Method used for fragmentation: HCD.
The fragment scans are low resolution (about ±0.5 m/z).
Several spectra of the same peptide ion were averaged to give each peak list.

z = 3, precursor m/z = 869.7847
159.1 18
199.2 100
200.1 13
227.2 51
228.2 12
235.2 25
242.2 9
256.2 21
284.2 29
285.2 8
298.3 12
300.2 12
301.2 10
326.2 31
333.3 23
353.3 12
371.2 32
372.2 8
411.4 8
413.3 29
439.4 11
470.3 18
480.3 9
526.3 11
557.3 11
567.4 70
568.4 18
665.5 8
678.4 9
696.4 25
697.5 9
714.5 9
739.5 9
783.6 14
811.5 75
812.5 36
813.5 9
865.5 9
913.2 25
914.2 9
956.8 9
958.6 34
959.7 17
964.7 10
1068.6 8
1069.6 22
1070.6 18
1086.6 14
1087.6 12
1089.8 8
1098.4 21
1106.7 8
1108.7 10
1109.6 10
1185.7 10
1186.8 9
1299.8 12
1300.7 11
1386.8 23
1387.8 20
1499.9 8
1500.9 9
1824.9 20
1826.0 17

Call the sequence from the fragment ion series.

The precursor sits at m/z 869.7847 with charge 3+, so the neutral mass is 2606.332 Da.

For the y series, read from the C-terminus and start from water plus a proton (19.018):
y2 333.3: +314.3 = perhaps K/Q + W (order unknown)
y3 470.3: +137.0 = H
y4 567.4: +97.1 = P
y5 714.5: +147.1 = F
y6 811.5: +97.0 = P
y7 958.6: +147.1 = F
y8 1086.6: +128.0 = K/Q
y9 1185.7: +99.1 = V
y10 1299.8: +114.1 = N
y11 1386.8: +87.0 = S
y12 1499.9: +113.1 = L/I
y? 1824.9: +325.0 = a stretch of undetermined residues
Last y ion to whole peptide (MH+): 782.4 = a stretch of undetermined residues

Here is the b series, read from the N-terminus and starting from a proton (1.007):
b2 227.2: +226.2 = perhaps E + P, or L/I + L/I (order unknown)
b3 298.3: +71.1 = A
b4 413.3: +115.0 = D
b6 696.4: +283.1 = perhaps P + W (order unknown)
b7 783.6: +87.2 = S
b? 1108.7: +325.1 = a stretch of undetermined residues

What the steps support is {226.2}AD{283.1}S{325.1}LSNV(K/Q)FPFPH{314.3}; they leave the rest open. L stands for leucine or isoleucine, which have the same mass.

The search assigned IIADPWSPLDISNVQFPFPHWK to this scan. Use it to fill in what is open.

226.2 = II (calculated 226.168)
283.1 = PW (calculated 283.132)
325.1 = PLD (calculated 325.164)
314.3 = WK (calculated 314.174)
Its calculated mass is 2606.332 Da, and the precursor gives 2606.332.

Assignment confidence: 99%
Assigned peaks: imm W = 159.1, a(2) = 199.2, b(2) = 227.2, y(4)++ = 284.2, b(3) = 298.3, y(2) = 333.3, b(4) = 413.3, y(3) = 470.3, y(4) = 567.4, y(4) iso1 = 568.4, b(6)-H2O = 678.4, b(6) = 696.4, y(5) = 714.5, b(7) = 783.6, y(6) = 811.5, y(6) iso1 = 812.5, y(15)++ = 913.2, y(16)++ = 956.8, y(7) = 958.6, y(7) iso1 = 959.7, y(8)-H2O = 1068.6, y(8)-NH3 or b(19)++ = 1069.6, y(8) = 1086.6, y(8) iso1 = 1087.6, y(18)++ = 1098.4, b(10) = 1108.7, y(9) = 1185.7, y(9) iso1 = 1186.8, y(10) = 1299.8, y(10) iso1 = 1300.7, y(11) = 1386.8, y(11) iso1 = 1387.8, y(12) = 1499.9, y(12) iso1 = 1500.9, y(15) = 1824.9, y(15) iso1 = 1826.0